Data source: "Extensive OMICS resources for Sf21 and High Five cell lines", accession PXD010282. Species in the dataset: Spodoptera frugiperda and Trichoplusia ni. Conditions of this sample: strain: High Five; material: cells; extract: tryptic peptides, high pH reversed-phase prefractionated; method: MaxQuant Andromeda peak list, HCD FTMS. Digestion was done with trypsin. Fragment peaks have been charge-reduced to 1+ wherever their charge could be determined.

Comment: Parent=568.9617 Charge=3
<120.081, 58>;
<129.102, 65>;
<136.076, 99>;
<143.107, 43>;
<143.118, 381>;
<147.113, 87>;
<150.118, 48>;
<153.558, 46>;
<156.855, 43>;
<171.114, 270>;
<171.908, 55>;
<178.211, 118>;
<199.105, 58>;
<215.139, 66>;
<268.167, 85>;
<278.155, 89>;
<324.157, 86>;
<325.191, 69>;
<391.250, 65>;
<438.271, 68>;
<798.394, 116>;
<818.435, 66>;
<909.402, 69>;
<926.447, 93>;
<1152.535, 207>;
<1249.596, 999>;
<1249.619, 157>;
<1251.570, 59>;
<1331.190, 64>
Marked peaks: [(1249.596, "y10+"), (143.118, "a2+"), (171.114, "b2+"), (1152.535, "y9+"), (798.394, "y6+"), (926.447, "y7+"), (278.155, "y2+"), (147.113, "y1+"), (324.157, "int PPE"), (325.191, "b4-H2O+"), (438.271, "b5-H2O+"), (215.139, "int TL"), (129.102, "y1-H2O+"), (120.081, "immonium F")]
Proposed peptide: AVATLPPEQMFELMK
ID confidence: 99%
Modified residues: none; Elemental formula: C77H125N17O22S2; Precursor mass error: +0.4 ppm; Share of listed intensity explained: 71%; Bond coverage: 7 of 14